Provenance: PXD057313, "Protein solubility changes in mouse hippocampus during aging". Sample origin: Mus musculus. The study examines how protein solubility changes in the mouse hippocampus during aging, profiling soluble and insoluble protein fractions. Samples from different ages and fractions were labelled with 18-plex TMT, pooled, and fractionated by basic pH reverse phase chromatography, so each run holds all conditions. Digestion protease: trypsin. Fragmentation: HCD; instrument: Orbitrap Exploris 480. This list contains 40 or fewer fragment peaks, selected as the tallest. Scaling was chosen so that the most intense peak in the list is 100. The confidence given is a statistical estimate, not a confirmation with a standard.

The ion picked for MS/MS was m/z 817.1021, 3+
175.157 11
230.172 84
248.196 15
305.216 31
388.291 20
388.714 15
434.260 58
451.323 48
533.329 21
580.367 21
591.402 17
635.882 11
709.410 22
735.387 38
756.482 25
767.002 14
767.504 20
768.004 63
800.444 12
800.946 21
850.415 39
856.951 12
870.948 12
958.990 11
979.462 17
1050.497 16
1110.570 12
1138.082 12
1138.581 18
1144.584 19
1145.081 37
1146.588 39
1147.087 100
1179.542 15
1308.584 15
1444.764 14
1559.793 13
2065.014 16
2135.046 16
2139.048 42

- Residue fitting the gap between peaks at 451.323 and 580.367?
  Measured gap 129.044 versus residue mass 129.043: a match to glutamate (E).

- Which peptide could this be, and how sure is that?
    [TMTpro]-EVSDDEAEEK[TMTpro]EEK[TMTpro]	99%

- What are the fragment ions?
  [(451.323, "y1"), (580.367, "y2"), (709.410, "y3"), (635.882, "y5++"), (800.444, "y8++"), (958.990, "y11++"), (434.260, "b1"), (533.329, "b2"), (735.387, "b4"), (850.415, "b5"), (979.462, "b6"), (1050.497, "b7"), (1179.542, "b8"), (1308.584, "b9"), (870.948, "b10++"), (305.216, "tag ion"), (800.946, "y8++ iso1")]

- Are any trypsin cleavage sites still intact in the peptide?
  Missed sites: 1, after K10.

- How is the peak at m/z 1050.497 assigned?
  m/z 1050.497, ion b7, the first 7 residues (EVSDDEA), charge 1+.

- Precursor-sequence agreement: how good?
  The expected m/z is 817.0969, making the error +6.3 ppm.